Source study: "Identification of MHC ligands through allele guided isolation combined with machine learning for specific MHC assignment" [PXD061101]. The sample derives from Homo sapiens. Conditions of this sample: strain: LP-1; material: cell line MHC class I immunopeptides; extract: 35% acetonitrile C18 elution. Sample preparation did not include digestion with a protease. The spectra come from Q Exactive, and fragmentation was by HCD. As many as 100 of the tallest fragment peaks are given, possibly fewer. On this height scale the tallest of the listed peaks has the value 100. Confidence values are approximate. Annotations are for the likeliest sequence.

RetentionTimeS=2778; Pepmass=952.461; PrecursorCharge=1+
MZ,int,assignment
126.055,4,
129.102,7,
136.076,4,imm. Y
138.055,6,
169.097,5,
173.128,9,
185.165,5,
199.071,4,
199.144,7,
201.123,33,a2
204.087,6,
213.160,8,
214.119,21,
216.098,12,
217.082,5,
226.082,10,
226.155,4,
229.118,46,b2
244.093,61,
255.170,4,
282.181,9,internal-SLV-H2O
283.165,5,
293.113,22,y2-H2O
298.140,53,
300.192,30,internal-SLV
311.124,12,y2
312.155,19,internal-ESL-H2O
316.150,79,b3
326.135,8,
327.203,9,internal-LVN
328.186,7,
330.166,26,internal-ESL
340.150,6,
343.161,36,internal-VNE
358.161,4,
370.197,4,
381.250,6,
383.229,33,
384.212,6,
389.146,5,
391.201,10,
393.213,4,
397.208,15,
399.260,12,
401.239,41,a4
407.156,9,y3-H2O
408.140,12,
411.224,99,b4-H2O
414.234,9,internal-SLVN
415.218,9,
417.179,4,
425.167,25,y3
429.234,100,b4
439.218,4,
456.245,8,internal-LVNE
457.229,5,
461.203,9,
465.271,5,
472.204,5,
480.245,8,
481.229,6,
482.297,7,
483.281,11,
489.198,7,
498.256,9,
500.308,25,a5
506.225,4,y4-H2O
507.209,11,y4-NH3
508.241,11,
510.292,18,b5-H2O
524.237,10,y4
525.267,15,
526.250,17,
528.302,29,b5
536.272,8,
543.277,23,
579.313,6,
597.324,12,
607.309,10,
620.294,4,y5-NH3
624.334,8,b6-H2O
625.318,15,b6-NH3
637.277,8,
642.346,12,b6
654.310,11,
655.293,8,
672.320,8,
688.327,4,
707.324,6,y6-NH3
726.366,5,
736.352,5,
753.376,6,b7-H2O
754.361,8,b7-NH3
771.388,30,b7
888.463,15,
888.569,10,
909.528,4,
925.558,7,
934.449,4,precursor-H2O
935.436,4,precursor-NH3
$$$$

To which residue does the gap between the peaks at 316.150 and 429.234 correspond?
Spacing 113.084 -> leucine or isoleucine (L/I), residue mass 113.084.

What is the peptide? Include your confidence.
1. VESLVNEY (0.99)